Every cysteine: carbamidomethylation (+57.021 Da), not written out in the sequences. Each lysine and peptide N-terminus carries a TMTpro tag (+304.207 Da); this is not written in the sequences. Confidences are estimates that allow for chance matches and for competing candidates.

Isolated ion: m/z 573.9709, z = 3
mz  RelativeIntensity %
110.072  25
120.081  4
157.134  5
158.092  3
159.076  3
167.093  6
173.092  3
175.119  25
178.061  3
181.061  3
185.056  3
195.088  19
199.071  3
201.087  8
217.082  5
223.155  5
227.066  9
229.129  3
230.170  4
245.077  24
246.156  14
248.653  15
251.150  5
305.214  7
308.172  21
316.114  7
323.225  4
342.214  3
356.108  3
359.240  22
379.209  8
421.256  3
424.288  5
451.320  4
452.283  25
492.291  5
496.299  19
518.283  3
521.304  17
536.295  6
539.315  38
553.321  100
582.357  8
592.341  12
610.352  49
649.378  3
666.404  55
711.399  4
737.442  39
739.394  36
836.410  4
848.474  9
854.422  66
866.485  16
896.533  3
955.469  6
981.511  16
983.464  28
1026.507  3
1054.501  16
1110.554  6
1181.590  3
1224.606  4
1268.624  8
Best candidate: FSAEDEALGHIAR, probability 99%
Modifications: only the fixed ones | Elemental formula: C69[13C]7H119N19[15N]2O24 | Calculated mass: 1718.8912 Da | Explained intensity: 95% | Cleavages seen: 12 of 12 | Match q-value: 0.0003 | Source protein: Leucine-rich repeat flightless-interacting protein 2 (LRRFIP2, A0A9F5ICL1) | Location: 17-29 | Residues whose order the peaks leave open: none
Explained peaks:
y1: 175.12
y2: 246.16
y3: 359.24
y4: 496.30
y4++: 248.65
y5: 553.32
y6: 666.40
y7: 737.44
y8: 866.49
y9: 981.51
y10: 1110.55
y11: 1181.59
y12: 1268.62
b1: 452.28
b2: 539.32
b3: 610.35
b4: 739.39
b5: 854.42
b6: 983.46
b7: 1054.50
b9: 1224.61
y1-NH3: 158.09
y2-NH3: 229.13
y3-NH3: 342.21
y5-NH3: 536.30
y6-NH3: 649.38
y8-H2O: 848.47
b2-H2O: 521.30
b3-H2O: 592.34
b5-H2O: 836.41
a1: 424.29
a3: 582.36
a4: 711.40
a6: 955.47
a7: 1026.51
int SA: 159.08
int GH-CO: 167.09
int AE-CO: 173.09
int GH: 195.09
int AE: 201.09
int ED-CO: 217.08
int HI-CO: 223.16
int ED-H2O: 227.07
int ED: 245.08
int HI: 251.15
int LGH: 308.17
int AED: 316.11
int ALGH: 379.21
int LGHI: 421.26
imm H: 110.07
imm F: 120.08
intact tag: 305.21

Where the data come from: The sample derives from Python bivittatus. Sample conditions: material: heart ventricle tissue; mixed: pooled feeding timepoints (TMT multiplex). The peptides result from digestion with trypsin. Source instrument: Q Exactive HF-X. Where isotope peaks gave a fragment's charge, it was converted to its singly charged m/z.